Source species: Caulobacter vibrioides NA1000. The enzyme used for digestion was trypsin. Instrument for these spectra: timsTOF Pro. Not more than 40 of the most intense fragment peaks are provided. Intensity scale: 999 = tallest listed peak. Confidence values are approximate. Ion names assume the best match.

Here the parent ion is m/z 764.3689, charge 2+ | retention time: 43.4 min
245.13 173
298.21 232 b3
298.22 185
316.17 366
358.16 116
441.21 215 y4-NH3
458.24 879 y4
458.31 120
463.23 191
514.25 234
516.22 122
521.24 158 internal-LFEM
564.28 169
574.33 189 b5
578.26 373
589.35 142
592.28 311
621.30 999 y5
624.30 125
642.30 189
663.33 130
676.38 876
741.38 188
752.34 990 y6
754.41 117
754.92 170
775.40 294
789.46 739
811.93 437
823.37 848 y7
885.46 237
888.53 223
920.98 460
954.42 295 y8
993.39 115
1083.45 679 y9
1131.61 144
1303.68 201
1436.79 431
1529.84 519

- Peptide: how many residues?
  Residues: 13.

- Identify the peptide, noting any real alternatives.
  {"AILFEMAMYPGER": "99%"}

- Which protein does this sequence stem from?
  Xaa-pro dipeptidyl-peptidase (CCNA_02237, A0A0H3CBJ5), residues 698 to 710.

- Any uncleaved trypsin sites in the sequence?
  No missed sites.